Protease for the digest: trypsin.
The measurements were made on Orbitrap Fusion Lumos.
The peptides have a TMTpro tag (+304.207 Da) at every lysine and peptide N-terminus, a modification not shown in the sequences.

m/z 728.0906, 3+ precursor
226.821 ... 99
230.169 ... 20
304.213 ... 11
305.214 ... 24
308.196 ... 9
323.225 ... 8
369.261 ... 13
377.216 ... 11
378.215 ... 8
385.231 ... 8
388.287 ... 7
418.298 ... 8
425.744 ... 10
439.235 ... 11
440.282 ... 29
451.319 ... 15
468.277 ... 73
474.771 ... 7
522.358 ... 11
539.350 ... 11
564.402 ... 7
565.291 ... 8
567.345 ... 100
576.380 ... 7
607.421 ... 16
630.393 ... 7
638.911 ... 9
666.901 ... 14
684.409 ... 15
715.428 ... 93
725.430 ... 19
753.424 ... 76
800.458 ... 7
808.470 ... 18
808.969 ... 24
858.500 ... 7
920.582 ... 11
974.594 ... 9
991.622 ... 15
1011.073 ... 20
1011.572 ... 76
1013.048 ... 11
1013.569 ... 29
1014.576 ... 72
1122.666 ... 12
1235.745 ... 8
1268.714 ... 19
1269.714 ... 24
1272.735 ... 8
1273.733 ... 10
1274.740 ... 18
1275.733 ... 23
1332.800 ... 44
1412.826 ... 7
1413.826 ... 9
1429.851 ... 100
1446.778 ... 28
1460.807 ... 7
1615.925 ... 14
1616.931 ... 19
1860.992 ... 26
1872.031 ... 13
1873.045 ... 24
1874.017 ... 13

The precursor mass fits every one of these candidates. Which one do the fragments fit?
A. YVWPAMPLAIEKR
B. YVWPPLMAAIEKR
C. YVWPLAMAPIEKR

B
Per candidate, the matched b and y ions number 12 for A, 15 for B and 11 for C.

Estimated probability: 0.90
Marked peaks:
304.213	y(2)++
305.214	intact tag
308.196	int(PPL)
439.235	int(PPLM)
440.282	a(1)
468.277	b(1)
539.350	a(2)
567.345	b(2)
607.421	y(2)
666.901	y(9)++
715.428	y(10)++
725.430	a(3)
753.424	b(3)
808.470	y(11)++
808.969	y(11)++ 13C
920.582	y(5)
974.594	y(6)-NH3
991.622	y(6)
1122.666	y(7)
1235.745	y(8)
1332.800	y(9)
1412.826	y(10)-NH3
1413.826	y(10)-NH3 13C
1429.851	y(10)
1615.925	y(11)
1616.931	y(11) 13C